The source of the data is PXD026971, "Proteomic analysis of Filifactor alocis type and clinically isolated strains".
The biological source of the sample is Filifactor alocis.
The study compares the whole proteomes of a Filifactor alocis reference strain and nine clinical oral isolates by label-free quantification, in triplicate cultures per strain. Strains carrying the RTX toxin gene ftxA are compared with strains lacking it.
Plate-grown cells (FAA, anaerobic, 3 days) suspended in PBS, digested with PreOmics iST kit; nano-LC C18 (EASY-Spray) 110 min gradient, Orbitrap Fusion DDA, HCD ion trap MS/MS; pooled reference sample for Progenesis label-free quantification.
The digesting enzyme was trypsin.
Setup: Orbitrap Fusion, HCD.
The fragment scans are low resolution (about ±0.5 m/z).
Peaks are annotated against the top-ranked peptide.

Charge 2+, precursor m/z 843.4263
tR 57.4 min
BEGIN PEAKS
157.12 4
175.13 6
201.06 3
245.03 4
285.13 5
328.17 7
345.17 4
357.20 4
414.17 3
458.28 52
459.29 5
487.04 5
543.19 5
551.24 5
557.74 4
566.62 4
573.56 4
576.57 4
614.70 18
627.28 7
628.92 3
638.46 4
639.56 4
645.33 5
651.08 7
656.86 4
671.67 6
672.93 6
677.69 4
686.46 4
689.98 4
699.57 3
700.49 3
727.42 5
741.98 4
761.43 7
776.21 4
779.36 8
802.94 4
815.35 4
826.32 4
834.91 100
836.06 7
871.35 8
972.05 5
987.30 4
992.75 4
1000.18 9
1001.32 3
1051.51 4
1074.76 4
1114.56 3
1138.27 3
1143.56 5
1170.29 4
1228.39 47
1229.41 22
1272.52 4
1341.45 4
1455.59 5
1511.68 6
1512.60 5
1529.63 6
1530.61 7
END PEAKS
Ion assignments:
mz,ion
157.12,y1-H2O
175.13,y1
285.13,b2
328.17,y3-NH3
345.17,y3
414.17,b3
458.28,y4
459.29,y4 isotope
543.19,b4
614.70,b10++
686.46,y6
815.35,y7
871.35,b7
1143.56,y10
1228.39,b10
1229.41,b10 isotope
1272.52,y11
1341.45,b11
1529.63,y13
Candidate: RQEEAQEELDLLGR, very strong
Monoisotopic mass: 1684.8380 Da
Bonds covered: 9 of 13
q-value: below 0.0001
From protein: Uncharacterized protein (HMPREF0389_01295, D6GT57)
Position in protein: 21-34
Order not fixed by the main ion series: A5-E7, L9-D10, L12-G13